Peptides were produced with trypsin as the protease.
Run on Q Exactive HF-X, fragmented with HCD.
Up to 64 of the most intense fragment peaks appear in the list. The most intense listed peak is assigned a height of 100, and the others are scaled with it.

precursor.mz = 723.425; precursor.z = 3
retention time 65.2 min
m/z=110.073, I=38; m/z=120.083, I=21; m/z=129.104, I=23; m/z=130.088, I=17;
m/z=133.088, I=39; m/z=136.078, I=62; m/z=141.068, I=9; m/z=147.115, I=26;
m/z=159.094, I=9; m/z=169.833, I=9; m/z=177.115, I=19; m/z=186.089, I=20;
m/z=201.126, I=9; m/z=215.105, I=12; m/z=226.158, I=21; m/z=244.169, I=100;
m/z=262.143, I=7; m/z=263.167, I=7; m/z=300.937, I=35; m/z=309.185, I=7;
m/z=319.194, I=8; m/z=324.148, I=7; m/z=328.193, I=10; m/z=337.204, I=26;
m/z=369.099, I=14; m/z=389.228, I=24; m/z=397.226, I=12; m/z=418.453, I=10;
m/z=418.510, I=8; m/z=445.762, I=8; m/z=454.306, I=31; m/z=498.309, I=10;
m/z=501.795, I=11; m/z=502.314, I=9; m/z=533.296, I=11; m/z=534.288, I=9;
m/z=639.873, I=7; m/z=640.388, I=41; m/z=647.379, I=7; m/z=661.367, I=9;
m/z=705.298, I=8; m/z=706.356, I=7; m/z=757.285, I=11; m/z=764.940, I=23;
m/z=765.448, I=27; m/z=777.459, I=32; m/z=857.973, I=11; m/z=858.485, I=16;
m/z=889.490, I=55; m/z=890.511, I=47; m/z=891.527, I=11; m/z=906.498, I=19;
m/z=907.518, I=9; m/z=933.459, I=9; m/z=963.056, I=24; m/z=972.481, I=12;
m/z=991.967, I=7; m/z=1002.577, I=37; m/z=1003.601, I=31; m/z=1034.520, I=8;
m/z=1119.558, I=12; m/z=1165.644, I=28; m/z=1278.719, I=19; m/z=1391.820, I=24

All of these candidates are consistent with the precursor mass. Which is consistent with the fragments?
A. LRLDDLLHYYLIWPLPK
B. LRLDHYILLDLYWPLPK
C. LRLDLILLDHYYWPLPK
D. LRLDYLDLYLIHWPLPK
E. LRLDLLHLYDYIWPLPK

D. Matched b and y ions: 9 for A, 9 for B, 9 for C, 19 for D and 9 for E.

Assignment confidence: 99%
Marked peaks: 110.073 [immonium H]; 129.104 [y1-H2O]; 130.088 [y1-NH3]; 136.078 [immonium Y]; 147.115 [y1]; 159.094 [immonium W]; 226.158 [y2-H2O]; 244.169 [y2]; 324.148 [int HW]; 389.228 [y6^2+]; 397.226 [int WPL]; 445.762 [y7^2+]; 454.306 [y4]; 498.309 [b4]; 501.795 [b8^2+]; 502.314 [y8^2+]; 534.288 [int IHWP]; 639.873 [b10^2+]; 640.388 [y5]; 661.367 [b5]; 764.940 [b12^2+]; 765.448 [b12^2+ 13C]; 777.459 [y6]; 857.973 [b13^2+]; 889.490 [b7]; 906.498 [b14^2+]; 963.056 [b15^2+]; 1002.577 [b8]; 1003.601 [y8]; 1165.644 [b9]; 1278.719 [b10]; 1391.820 [b11]